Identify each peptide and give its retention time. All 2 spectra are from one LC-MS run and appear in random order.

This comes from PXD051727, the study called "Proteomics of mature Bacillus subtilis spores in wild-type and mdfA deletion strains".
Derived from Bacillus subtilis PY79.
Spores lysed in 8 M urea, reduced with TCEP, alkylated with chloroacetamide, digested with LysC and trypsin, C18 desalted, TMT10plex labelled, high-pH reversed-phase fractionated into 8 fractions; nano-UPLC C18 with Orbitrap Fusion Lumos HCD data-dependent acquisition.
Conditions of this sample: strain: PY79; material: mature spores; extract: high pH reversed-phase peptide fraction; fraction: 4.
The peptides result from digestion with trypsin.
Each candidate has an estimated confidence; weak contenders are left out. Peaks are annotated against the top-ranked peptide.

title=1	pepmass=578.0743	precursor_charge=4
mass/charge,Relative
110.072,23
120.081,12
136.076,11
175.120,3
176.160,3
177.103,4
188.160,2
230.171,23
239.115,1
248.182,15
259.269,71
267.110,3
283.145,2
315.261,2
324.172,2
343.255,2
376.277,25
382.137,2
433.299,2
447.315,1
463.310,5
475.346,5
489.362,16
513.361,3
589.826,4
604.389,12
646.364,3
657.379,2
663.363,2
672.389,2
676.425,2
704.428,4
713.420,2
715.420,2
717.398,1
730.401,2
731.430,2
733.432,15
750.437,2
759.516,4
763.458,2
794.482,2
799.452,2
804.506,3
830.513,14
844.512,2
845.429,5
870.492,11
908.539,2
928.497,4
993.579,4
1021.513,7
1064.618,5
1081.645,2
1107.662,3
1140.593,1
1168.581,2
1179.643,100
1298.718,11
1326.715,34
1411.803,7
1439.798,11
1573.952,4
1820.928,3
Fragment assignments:
- y1 +K[+229.1629], 376.277
- y2 +L, 489.362
- y3 +D, 604.389
- y4 +E, 733.432
- y5 +H, 870.492
- b4, 830.513
- b5 +Y, 993.579
- b6 +A, 1064.618
- b7 +D, 1179.643
- b8 +F, 1326.715
- b9 +L, 1439.798
- b12 +HED, 1820.928
- y4-H2O, 715.420
- a8, 1298.718
- a9, 1411.803
- int(HE-CO), 239.115
- int(HE), 267.110
- int(HED), 382.137
- imm(H), 110.072
- imm(F), 120.081
- imm(Y), 136.076
- cleaved tag, 230.171
Possible sequences: {"[+229.1629]-AGK[+229.1629]DYADFLHEDLK[+229.1629]": "99%"}
Elution time: 62.2 minutes

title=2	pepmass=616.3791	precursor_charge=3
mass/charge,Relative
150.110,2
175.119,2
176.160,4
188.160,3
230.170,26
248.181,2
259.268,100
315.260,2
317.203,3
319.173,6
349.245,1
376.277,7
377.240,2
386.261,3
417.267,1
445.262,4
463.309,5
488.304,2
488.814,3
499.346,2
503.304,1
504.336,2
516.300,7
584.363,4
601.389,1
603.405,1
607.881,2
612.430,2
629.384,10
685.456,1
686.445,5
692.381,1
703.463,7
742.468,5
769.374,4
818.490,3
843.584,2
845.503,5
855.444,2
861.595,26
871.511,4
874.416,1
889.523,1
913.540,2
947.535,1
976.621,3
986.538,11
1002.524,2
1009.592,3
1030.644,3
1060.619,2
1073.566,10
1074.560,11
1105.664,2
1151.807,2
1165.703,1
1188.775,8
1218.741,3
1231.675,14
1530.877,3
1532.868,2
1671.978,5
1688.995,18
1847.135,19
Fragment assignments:
- y1 +K[+229.1629], 376.277
- y3 +QK[+229.1629], 861.595
- y4 +N[+0.9840], 976.621
- y4 2+, 488.814
- y5 +E, 1105.664
- y6 +I, 1218.741
- b1 +[+229.1629]-S, 317.203
- b2 +Q, 445.262
- b3 +A, 516.300
- b4 +L, 629.384
- b5 +I, 742.468
- b6 +E, 871.511
- b7 +N[+0.9840], 986.538
- y3-H2O, 843.584
- a2, 417.267
- a3, 488.304
- a4, 601.389
- p, 1847.135
- cleaved tag, 230.170
Possible sequences: {"[+229.1629]-SQALIEN[+0.9840]QK[+229.1629]K[+229.1629]": "99%"}
Elution time: 35.6 minutes